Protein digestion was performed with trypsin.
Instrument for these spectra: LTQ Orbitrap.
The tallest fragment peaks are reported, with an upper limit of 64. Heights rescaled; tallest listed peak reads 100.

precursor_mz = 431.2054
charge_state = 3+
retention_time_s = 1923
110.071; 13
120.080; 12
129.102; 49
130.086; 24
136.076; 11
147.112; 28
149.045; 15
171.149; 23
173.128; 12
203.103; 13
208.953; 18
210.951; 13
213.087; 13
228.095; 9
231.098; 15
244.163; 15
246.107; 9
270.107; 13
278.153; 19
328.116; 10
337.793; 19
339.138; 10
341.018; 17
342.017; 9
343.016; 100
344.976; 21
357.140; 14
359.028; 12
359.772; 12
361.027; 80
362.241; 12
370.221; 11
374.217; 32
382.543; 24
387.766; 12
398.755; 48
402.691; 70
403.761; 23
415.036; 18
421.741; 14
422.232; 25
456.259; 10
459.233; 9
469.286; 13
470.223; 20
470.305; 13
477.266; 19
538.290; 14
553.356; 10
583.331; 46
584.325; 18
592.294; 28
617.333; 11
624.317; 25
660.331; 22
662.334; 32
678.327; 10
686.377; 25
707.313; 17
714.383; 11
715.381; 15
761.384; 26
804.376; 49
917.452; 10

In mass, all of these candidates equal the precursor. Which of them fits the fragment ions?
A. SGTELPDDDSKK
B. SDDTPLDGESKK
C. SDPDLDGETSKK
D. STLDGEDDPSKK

A - SGTELPDDDSKK. b and y ions with a match: 10 for A, 2 for B, 2 for C and 2 for D.

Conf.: 99%
Ions assigned:
147.112	y1
362.241	y3
477.266	y4
592.294	y5
707.313	y6
804.376	y7
402.691	y7++
917.452	y8
459.233	y8++
246.107	b3
129.102	y1-H2O
130.086	y1-NH3
228.095	b3-H2O
357.140	b4-H2O
470.223	b5-H2O
328.116	internal PDD